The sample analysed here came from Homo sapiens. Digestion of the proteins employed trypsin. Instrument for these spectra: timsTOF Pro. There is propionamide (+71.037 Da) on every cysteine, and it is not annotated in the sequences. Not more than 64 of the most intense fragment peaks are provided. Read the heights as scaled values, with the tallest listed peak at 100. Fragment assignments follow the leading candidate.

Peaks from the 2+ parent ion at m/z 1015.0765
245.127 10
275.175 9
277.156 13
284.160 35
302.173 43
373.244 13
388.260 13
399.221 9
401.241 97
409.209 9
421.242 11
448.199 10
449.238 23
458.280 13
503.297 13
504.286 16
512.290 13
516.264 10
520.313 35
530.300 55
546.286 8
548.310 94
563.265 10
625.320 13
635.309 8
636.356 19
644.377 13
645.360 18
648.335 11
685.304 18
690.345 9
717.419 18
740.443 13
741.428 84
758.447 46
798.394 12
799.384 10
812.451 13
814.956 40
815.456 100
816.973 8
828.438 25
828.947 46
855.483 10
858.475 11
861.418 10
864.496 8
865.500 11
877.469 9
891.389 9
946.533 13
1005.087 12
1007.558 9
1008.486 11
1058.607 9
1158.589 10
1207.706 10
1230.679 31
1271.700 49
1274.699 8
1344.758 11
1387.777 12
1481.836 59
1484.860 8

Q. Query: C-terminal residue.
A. It is lysine (K).

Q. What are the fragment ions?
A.
275.175 → y3+
388.260 → y4+
946.533 → y9+
1271.700 → y12+
636.356 → y12++
1481.836 → y14+
741.428 → y14++
814.956 → y15++
864.496 → y16++
302.173 → b3+
401.241 → b4+
548.310 → b5+
645.360 → b6+
758.447 → b7+
855.483 → b8+
1207.706 → y12-CH4SO+
284.160 → b3-H2O+
530.300 → b5-H2O+
740.443 → b7-H2O+
373.244 → a4+
520.313 → a5+
245.127 → int. FP

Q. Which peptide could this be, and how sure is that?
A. STIVFPLPIDM(+15.99)LQGIIGAK
Assignment confidence: 99%

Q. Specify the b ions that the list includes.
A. b3, b4, b5, b6, b7 and b8.

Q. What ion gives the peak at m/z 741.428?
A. The ion y14++ gives the peak at m/z 741.428; it corresponds to the last 14 residues (PLPIDMLQGIIGAK), charge 2+.

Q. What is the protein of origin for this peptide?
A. Stomatin (STOM, P27105), residues 265 to 283.